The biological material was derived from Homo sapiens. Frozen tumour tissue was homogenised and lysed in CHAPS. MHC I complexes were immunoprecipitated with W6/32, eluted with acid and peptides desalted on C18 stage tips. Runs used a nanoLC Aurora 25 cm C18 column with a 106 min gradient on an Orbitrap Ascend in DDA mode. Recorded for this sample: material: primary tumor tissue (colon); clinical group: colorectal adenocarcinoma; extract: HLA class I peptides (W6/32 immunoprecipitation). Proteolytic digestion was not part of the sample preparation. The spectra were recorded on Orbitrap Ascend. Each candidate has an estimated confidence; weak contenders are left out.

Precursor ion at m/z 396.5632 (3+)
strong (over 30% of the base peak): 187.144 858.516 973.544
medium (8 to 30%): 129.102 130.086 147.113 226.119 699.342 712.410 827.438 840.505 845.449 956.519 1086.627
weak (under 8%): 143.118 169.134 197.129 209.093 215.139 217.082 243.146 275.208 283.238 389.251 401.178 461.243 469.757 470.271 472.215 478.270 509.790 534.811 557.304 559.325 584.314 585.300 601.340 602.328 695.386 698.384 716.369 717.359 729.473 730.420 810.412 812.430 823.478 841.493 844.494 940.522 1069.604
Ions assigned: y1-H2O (129.10); y1-NH3 (130.09); y1 (147.11); a2 (187.14); b2-H2O (197.13); b2 (215.14); int(NK) (243.15); y2 (275.21); y3 (389.25); int(DER) (401.18); int(ERAI) (470.27); int(DERA) (472.22); y8-H2O^2+ (478.27); y9-H2O^2+ (534.81); y6 (729.47); y7-H2O (840.51); y7-NH3 (841.49); y7 (858.52); y8-NH3 (956.52); y8 (973.54); y9-NH3 (1069.60); y9 (1086.63)
ID: TIDERAINKK (near certain)
PTMs: none
Monoisotopic mass: 1186.6670 Da
Error: +0.7 ppm
Explained intensity: 70%
Cleavages seen: 7 of 9
Stretches of unproven order: R5-I7